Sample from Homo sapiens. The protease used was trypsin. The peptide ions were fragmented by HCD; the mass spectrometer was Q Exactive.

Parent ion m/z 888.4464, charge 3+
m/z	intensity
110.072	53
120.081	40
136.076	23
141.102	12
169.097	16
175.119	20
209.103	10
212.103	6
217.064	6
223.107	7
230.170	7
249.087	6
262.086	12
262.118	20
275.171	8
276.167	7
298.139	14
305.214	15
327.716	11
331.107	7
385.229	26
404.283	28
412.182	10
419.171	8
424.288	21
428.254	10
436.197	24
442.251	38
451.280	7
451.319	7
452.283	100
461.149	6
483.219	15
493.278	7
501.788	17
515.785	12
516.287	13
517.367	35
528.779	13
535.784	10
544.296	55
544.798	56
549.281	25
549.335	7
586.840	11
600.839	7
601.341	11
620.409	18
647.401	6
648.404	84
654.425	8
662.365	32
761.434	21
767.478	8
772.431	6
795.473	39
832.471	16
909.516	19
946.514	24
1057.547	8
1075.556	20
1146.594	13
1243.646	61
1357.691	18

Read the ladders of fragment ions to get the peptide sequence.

With m/z 888.4464 and charge 3+, the precursor has a neutral mass of 2662.317 Da.

y series read C-terminus first; origin at water plus a proton (19.018):
y1 175.119: +156.101 = R
y2 276.167: +101.048 = T
y3 436.197: +160.030 = C(+57.02)
y4 549.281: +113.084 = L/I
y5 662.365: +113.084 = L/I
y6 761.434: +99.069 = V
y7 832.471: +71.037 = A
y8 946.514: +114.043 = N
y9 1075.556: +129.042 = E
y10 1146.594: +71.038 = A
y11 1243.646: +97.052 = P
y12 1357.691: +114.045 = N
Last y ion to whole peptide (MH+): 1305.63 = a gap, left open

b series read N-terminus first; origin at a proton (1.007):
b1 452.283: +451.276 = F with the terminal +304.21
b2 549.335: +97.052 = P
b3 648.404: +99.069 = V
b4 795.473: +147.069 = F
b5 909.516: +114.043 = N

Across the two ladders, b 909.516 to the complement of y 1357.691: 397.12 = a gap, left open

Combined: [+304.2071]-FPVFN[397.12]NPAENAVLLC[+57.0215]TR. These steps give only the mass of each gap. Leu and Ile weigh the same, so both are written L.

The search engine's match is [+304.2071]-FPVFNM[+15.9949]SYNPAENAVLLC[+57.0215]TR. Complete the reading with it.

397.12: M[+15.9949]SY, 397.131 by calculation
Calculated mass 2662.321 Da; observed 2662.317 Da.

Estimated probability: 99%
Interpreted peaks:
- 452.28: b1
- 648.40: b3
- 1243.65: y11
- 120.08: imm(F)
- 795.47: b4
- 662.37: y5
- 549.28: y4
- 946.51: y8
- 436.20: y3
- 136.08: imm(Y)
- 761.43: y6
- 424.29: a1
- 1075.56: y9
- 262.12: int. FN
- 175.12: y1
- 909.52: b5
- 1357.69: y12
- 620.41: a3
- 169.10: int. PA
- 832.47: y7
- 305.21: whole tag
- 483.22: int. PAENA
- 298.14: int. PAE
- 1146.59: y10
- 141.10: int. PA-CO
- 262.09: int. NM[+15.9949]
- 412.18: int. NPAE
- 419.17: y3-NH3
- 767.48: a4
- 1057.55: y9-H2O
- 276.17: y2
- 549.34: b2
- 212.10: int. NP